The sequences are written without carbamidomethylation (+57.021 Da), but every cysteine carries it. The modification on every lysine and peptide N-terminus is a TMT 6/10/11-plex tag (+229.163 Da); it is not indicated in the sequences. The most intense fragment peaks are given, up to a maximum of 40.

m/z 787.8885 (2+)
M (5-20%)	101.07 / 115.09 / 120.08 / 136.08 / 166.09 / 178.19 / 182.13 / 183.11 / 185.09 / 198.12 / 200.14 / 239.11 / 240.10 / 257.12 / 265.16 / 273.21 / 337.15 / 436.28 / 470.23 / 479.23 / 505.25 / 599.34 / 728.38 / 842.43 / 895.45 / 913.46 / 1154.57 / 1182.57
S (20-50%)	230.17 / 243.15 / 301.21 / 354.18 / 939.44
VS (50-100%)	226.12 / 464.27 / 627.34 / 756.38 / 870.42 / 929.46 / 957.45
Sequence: AYYENSPQQVF, secure
Modified residues: only the fixed ones
Calculated monoisotopic mass: 1573.7616 Da
Intensity explained: 83%
Source protein: Complement C3 (C3, P01024)
Cleavage: one end was not made by the enzyme
Order not fixed by the main ion series: P7-Q8
Annotated peaks: 166.09 (y1) | 265.16 (y2) | 301.21 (b1) | 464.27 (b2) | 627.34 (b3) | 756.38 (b4) | 870.42 (b5) | 957.45 (b6) | 1182.57 (b8) | 939.44 (b6-H2O) | 273.21 (a1) | 436.28 (a2) | 599.34 (a3) | 728.38 (a4) | 842.43 (a5) | 929.46 (a6) | 1154.57 (a8) | 185.09 (int SP) | 198.12 (int PQ-CO) | 226.12 (int PQ) | 257.12 (int QQ) | 354.18 (int PQQ) | 101.07 (Imm-Q) | 120.08 (Imm-F) | 136.08 (Imm-Y) | 230.17 (intact tag)

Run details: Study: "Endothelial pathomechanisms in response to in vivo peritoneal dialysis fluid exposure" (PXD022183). The sample under study is from Homo sapiens. The study examines how exposure to conventional glucose-based peritoneal dialysis fluid changes the proteome of peritoneal vascular endothelium. Omental arterioles were micro-dissected from biopsies of children on peritoneal dialysis and of age-matched controls with normal renal function, then compared by TMT multiplexed proteomics; a parallel in vitro endothelial cell model tested dialysis fluid with and without alanyl-glutamine. Digestion protease: trypsin. The fragmentation method was HCD, and the measurements were made on Q Exactive.